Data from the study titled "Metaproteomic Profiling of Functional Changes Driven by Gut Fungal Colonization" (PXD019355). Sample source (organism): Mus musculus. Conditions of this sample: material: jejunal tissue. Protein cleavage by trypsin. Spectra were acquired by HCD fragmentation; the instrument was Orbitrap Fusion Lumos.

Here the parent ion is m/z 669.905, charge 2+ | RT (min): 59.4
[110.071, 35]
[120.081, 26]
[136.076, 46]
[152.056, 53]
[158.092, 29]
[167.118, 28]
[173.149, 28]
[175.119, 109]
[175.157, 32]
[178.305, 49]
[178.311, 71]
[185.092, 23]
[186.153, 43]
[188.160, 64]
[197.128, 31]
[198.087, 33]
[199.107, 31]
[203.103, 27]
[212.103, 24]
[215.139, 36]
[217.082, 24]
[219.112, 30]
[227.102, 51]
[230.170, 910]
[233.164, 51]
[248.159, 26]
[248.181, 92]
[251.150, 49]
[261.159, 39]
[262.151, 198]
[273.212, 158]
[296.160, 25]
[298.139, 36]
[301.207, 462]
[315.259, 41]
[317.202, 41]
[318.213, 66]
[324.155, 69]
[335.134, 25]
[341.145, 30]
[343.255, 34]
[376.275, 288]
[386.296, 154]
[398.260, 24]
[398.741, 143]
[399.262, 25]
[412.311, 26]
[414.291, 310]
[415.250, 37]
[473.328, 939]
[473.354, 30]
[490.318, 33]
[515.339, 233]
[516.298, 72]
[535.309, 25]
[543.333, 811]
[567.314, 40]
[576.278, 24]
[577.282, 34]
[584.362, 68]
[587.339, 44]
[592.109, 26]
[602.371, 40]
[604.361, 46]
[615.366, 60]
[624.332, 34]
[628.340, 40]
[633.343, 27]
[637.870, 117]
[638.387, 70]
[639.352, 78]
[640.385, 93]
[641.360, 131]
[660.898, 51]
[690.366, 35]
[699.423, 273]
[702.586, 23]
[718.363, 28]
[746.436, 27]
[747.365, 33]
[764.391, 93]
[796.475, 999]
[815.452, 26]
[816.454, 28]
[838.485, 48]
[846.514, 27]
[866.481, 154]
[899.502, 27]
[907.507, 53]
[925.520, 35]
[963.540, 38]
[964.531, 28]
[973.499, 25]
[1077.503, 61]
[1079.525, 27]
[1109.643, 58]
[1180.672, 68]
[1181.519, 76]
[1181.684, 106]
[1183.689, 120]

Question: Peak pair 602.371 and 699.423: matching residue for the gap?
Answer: The two peaks differ by 97.052; this matches proline (P), residue mass 97.053.

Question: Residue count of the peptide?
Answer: The peptide is 8 residues long.

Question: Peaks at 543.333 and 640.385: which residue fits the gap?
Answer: With a residue mass of 97.053, proline (P) matches the gap of 97.052.

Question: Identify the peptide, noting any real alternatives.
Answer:
1. (tmt)-ALEPPEPK(tmt)	almost certain, 99%

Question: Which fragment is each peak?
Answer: y1 376.275, y2 473.328, y3 602.371, y4 699.423, y5 796.475, y5^2 398.741, y6 925.520, b1 301.207, b2 414.291, b3 543.333, b4 640.385, b6 866.481, b7 963.540, y3-H2O 584.362, y6-H2O 907.507, a1 273.212, a2 386.296, a3 515.339, a6 838.485, prec-H2O^2 660.898, internal-EP-CO 199.107, internal-EP 227.102, internal-EPP 324.155, intact tag 230.170

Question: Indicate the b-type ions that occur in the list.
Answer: b1, b2, b3, b4, b6 and b7.

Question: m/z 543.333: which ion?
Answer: The ion b3 accounts for m/z 543.333: the first 3 residues (ALE), charge 1+.

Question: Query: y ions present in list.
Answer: y1, y2, y3, y4, y5 and y6.